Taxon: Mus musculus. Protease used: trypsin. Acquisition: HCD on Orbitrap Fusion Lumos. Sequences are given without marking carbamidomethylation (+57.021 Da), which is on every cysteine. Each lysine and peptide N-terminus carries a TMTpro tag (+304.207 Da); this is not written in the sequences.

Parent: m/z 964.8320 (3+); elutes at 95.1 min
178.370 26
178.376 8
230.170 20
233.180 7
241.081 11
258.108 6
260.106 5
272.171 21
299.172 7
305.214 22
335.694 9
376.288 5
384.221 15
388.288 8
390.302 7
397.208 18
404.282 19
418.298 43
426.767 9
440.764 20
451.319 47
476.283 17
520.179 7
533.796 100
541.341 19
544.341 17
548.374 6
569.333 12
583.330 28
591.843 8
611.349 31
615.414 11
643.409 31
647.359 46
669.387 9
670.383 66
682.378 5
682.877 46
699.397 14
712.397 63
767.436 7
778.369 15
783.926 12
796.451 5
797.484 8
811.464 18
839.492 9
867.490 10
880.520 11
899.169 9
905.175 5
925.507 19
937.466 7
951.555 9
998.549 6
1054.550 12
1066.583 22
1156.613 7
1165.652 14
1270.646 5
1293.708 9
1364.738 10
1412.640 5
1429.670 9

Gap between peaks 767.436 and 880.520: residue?
A gap of 113.084 fits leucine or isoleucine (L/I), residue mass 113.084.

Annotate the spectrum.
258.108 (int. QE), 260.106 (int. VC), 299.172 (int. VQA), 305.214 (cleaved tag), 335.694 (b3^2), 376.288 (a1), 384.221 (b4^2), 397.208 (int. PLAD), 404.282 (b1), 440.764 (b5^2), 451.319 (y1), 476.283 (b6^2), 533.796 (b7^2), 541.341 (b2), 583.330 (b8^2), 611.349 (y2), 647.359 (b9^2), 670.383 (b3), 682.877 (b10^2), 712.397 (y3), 767.436 (b4), 811.464 (y4), 880.520 (b5), 925.507 (y5), 951.555 (b6), 1054.550 (y6), 1066.583 (b7), 1165.652 (b8), 1293.708 (b9), 1364.738 (b10), 1412.640 (y9-NH3), 1429.670 (y9)

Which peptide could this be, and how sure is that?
{"VHEPLADVQAVCSQENVTCK": "99%"}

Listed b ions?
b1, b2, b3, b4, b5, b6, b7, b8, b9 and b10.

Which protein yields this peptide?
Ribonuclease pancreatic (Rnase1, P00683), residues 72 to 91 (not unique: other genes encoding it, 1).

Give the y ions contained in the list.
y1, y2, y3, y4, y5, y6 and y9.